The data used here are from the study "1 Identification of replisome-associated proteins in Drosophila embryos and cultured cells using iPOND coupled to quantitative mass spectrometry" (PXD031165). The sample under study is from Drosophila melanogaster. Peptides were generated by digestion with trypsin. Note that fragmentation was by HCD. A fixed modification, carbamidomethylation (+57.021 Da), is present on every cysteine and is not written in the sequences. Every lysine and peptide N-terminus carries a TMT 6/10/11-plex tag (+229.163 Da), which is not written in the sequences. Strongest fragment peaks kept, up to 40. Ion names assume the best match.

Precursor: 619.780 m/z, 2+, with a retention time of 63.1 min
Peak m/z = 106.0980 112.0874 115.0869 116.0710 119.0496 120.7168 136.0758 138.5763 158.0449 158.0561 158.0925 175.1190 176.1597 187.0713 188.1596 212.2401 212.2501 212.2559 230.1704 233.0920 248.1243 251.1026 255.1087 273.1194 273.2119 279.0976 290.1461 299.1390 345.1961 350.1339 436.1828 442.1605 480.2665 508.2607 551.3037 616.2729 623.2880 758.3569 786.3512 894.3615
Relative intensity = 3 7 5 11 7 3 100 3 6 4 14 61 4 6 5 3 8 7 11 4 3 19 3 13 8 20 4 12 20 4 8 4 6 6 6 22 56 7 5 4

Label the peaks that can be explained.
y1 = 175.1190 | y2 = 290.1461 | y4 = 616.2729 | y6 = 894.3615 | b1 = 345.1961 | b2 = 508.2607 | b3 = 623.2880 | b4 = 786.3512 | y1-NH3 = 158.0925 | y2-NH3 = 273.1194 | y3-NH3 = 436.1828 | a2 = 480.2665 | a4 = 758.3569 | internal-YD-CO = 251.1026 | internal-YD = 279.0976 | internal-YDY = 442.1605 | immonium R-NH3 = 112.0874 | immonium Y = 136.0758 | whole tag = 230.1704

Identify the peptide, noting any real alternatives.
DYDYYDR 0.99

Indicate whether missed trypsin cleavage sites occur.
There are none.

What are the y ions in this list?
y1, y2, y4 and y6.